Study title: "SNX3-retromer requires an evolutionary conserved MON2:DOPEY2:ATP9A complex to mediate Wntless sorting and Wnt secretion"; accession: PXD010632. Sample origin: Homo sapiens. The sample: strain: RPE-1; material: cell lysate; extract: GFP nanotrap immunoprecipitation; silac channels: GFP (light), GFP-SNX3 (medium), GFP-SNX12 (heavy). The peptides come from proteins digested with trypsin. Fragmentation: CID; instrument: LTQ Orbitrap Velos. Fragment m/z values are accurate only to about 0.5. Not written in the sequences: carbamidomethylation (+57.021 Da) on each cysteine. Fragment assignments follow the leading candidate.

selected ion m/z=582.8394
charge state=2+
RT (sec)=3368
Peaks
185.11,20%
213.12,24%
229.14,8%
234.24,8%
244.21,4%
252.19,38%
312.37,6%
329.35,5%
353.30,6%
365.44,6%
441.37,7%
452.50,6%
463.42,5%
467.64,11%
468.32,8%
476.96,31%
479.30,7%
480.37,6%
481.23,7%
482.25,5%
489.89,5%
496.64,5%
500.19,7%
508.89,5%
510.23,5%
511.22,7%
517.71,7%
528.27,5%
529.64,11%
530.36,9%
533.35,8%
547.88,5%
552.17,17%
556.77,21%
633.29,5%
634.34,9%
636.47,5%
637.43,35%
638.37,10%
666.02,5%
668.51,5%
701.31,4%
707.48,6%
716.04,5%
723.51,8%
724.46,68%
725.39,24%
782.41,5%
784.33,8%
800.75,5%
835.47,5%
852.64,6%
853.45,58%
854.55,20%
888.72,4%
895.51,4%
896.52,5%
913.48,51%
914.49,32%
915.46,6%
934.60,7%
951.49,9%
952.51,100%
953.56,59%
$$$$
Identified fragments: 252.19 = y2+, 479.30 = y4+, 637.43 = y6+, 724.46 = y7+, 853.45 = y8+, 952.51 = y9+, 476.96 = y9++, 533.35 = y10++, 213.12 = b2+, 312.37 = b3+, 441.37 = b4+, 528.27 = b5+, 913.48 = b9+, 234.24 = y2-H2O+, 835.47 = y8-H2O+, 934.60 = y9-H2O+, 510.23 = b5-H2O+, 782.41 = b8-H2O+, 895.51 = b9-H2O+, 896.52 = b9-NH3+, 185.11 = a2+, 638.37 = y6+ isotope, 725.39 = y7+ isotope, 854.55 = y8+ isotope, 914.49 = b9+ isotope, 953.56 = y9+ isotope
Putative IDs:
1. VIVESASNIPK(+8) (confidence 0.99)
PTMs: a heavy SILAC label on K11
Error: +0.1 ppm
Cleavages seen: 7 of 10
From protein: Myoferlin (MYOF, Q9NZM1)
Species: Homo sapiens
Precursor neutral mass: 1163.664 Da
Order taken from the database: A6-S7, N8-I9, P10-K11